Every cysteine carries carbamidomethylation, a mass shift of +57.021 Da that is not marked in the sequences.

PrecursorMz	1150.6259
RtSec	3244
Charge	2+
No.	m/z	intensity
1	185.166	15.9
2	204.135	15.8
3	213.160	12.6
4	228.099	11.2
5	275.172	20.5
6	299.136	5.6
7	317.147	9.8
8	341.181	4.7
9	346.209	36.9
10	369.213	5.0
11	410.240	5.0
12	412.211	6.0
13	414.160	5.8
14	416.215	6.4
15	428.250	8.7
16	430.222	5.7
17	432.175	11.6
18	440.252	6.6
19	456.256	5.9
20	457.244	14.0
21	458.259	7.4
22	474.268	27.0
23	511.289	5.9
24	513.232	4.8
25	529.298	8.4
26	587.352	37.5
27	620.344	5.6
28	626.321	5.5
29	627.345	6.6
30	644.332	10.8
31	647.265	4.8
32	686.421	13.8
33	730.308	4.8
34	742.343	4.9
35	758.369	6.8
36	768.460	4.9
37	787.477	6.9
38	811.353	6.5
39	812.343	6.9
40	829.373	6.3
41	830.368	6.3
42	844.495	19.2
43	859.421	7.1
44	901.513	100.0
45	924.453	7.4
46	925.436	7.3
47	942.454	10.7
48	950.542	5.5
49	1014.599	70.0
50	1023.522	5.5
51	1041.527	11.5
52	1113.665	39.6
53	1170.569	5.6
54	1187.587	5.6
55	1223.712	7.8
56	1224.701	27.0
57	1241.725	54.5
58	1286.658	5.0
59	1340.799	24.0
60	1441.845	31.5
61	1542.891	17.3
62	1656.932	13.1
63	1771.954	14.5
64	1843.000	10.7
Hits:
1. LVSSAADNTTVQVIGGTVLQAAGK [99%]
Modifications: none
Mass error: -0.5 ppm
Share of listed intensity explained: 85%
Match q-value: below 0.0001
Organism: Gibberella zeae
Measured neutral mass: 2299.237 Da
Order not shown by the fragments: L1-V2, S3-A5, G23-K24
Annotation:
ion	m/z
a2	185.166
y2	204.135
b2	213.160
y3	275.172
internal NTT-H2O	299.136
internal NTT	317.147
y4	346.209
b4-H2O	369.213
internal NTTV	416.215
internal TVQV	428.250
internal DNTT	432.175
b5-H2O	440.252
y5-NH3	457.244
b5	458.259
y5	474.268
b6-H2O	511.289
b6	529.298
y6	587.352
b7-H2O	626.321
b7	644.332
y7	686.421
b8	758.369
y8	787.477
y9	844.495
b9	859.421
y10	901.513
b10-H2O	942.454
y11	1014.599
b11-H2O	1041.527
y12	1113.665
b12-NH3	1170.569
b12	1187.587
y13-H2O	1223.712
y13-NH3	1224.701
y13	1241.725
b13	1286.658
y14	1340.799
y15	1441.845
y16	1542.891
y17	1656.932
y18	1771.954
y19	1843.000

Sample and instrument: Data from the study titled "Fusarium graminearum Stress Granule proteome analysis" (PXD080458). Sampled organism(s): Fusarium graminearum. Conditions of this sample: extract: stress granule-enriched fraction. The protease here was trypsin. Recorded on Q Exactive.